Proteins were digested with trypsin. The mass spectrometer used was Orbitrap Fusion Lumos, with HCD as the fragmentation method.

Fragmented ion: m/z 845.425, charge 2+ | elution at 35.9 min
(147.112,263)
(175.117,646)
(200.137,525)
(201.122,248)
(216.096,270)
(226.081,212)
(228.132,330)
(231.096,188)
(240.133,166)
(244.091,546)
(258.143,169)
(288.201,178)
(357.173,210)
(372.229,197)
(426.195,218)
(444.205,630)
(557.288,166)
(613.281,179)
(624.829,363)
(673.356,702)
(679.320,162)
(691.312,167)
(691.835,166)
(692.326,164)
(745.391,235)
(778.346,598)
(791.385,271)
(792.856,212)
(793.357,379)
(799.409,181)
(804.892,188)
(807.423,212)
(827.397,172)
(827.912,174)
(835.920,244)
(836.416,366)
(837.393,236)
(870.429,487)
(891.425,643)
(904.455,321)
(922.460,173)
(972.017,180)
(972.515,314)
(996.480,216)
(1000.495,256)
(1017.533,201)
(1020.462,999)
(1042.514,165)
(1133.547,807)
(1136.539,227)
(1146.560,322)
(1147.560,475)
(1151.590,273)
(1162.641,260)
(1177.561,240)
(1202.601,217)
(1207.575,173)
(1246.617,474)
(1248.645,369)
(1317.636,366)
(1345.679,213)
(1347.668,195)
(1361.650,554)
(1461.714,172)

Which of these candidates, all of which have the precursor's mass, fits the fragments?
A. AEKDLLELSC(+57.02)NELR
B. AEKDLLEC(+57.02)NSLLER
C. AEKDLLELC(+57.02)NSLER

A, peptide AEKDLLELSC(+57.02)NELR.

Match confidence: 0.99
Fragment assignments: 175.117: y1; 288.201: y2; 357.173: internal NEL; 426.195: b4-18; 444.205: b4; 557.288: b5; 691.312: y5; 745.391: y12^2; 778.346: y6; 799.409: b7; 836.416: precursor-18^2; 891.425: y7; 1020.462: y8; 1133.547: y9; 1246.617: y10; 1361.650: y11